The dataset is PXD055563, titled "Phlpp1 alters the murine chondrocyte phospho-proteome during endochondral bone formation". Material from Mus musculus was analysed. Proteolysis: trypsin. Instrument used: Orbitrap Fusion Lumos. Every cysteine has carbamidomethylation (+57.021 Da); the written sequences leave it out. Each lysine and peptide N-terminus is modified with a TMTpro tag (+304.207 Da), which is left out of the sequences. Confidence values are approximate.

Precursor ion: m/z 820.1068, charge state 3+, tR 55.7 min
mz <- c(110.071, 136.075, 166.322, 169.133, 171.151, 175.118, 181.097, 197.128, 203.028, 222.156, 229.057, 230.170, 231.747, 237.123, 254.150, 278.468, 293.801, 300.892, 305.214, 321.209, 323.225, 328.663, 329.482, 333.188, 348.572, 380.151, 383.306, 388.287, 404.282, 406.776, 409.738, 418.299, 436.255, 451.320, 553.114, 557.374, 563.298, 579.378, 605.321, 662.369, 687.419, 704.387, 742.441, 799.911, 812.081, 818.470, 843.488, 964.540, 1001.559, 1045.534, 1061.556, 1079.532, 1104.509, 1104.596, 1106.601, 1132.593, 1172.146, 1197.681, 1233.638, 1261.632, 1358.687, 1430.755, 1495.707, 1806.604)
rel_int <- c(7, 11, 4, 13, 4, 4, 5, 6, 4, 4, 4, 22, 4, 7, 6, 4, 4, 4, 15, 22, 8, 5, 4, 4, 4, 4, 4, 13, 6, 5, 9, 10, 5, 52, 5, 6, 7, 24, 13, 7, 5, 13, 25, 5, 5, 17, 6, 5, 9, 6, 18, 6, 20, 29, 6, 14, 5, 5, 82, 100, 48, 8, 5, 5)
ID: LREDENAEPVGTTYQK (99%)
Modified residues: only the fixed ones
Precursor error: -0.4 ppm
Bond coverage: 11 of 15
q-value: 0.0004
Protein: Drebrin (Dbn1, Q9QXS6)
Position in protein: 150-165
Protein's organism: Mus musculus
Measured neutral mass: 2457.299 Da
Explained peaks:
m/z 136.075: imm Y
m/z 169.133: PV-CO internal
m/z 197.128: PV internal
m/z 254.150: PVG internal
m/z 305.214: cleaved tag
m/z 409.738: b4++
m/z 418.299: b1
m/z 451.320: y1
m/z 557.374: b2-NH3
m/z 579.378: y2
m/z 742.441: y3
m/z 799.911: b12-NH3++
m/z 818.470: b4
m/z 843.488: y4
m/z 1001.559: y6
m/z 1061.556: b6
m/z 1104.596: a7
m/z 1132.593: b7
m/z 1197.681: y8
m/z 1233.638: a8
m/z 1261.632: b8
m/z 1358.687: b9